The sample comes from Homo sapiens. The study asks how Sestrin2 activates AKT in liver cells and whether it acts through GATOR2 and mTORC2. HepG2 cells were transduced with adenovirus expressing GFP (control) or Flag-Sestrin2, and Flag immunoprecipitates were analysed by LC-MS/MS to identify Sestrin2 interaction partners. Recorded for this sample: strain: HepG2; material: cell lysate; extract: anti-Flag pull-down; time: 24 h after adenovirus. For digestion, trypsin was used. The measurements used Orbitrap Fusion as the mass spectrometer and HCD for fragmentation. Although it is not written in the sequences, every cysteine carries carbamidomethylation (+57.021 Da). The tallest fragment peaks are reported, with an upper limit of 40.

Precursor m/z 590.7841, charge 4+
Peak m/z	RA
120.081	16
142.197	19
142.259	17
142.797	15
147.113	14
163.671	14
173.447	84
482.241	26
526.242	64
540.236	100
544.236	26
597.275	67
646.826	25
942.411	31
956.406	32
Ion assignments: {"y1": 147.113, "y4": 482.241, "y5": 597.275, "y9": 956.406, "b4": 544.236, "b8": 942.411, "b9^2": 540.236, "y10-H2O^2": 526.242, "immonium F": 120.081}
Peptide candidates:
1. VCFHPTEAHVLLSGSQDGFMK (prob. 90%)
Modified residues: only the fixed ones; Theoretical neutral mass: 2359.1089 Da; Backbone bonds with an ion: 7 of 20; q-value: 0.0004; From protein: GATOR2 complex protein WDR24 (WDR24, Q96S15); Residues: 126-146; Protein's organism: Homo sapiens; Measured neutral mass: 2359.107 Da; Stretches of unproven order: V1-H4, P5-A8, V10-L12, S13-Q16, G18-M20